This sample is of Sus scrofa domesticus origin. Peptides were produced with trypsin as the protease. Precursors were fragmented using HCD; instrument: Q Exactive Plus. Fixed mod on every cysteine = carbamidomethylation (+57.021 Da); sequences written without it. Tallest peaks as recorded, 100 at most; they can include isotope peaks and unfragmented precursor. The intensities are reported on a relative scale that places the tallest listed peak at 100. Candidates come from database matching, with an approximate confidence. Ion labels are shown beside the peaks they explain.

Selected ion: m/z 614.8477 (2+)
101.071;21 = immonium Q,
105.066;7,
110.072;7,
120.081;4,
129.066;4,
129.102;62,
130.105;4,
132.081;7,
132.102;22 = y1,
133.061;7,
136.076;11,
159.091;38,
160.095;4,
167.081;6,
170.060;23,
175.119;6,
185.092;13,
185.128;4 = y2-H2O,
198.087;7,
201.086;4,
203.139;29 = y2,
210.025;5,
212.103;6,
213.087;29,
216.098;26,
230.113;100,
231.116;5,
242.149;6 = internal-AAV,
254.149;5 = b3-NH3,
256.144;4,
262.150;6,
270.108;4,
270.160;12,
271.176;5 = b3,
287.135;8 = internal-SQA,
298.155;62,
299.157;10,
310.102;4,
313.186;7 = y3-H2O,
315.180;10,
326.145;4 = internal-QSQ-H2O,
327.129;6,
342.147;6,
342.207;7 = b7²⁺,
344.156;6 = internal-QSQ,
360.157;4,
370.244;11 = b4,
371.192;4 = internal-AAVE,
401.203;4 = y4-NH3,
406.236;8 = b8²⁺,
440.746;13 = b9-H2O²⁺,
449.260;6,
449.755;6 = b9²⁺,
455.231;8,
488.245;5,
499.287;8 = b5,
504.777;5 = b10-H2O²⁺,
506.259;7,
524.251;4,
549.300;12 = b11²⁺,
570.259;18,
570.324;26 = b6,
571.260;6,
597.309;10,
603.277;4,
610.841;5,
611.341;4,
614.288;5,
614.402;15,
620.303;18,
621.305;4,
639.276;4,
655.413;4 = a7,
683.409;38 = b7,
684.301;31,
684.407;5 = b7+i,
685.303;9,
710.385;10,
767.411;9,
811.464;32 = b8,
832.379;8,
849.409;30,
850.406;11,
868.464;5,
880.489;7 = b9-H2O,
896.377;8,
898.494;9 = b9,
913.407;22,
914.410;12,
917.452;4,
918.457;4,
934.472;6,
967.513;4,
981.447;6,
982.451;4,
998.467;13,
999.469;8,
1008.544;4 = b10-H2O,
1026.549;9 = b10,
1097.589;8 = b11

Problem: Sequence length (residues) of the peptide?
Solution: The peptide is 12 residues long.

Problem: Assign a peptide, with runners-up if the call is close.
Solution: KAAVEALQSQAL
Confidence: 0.99
Next best: none found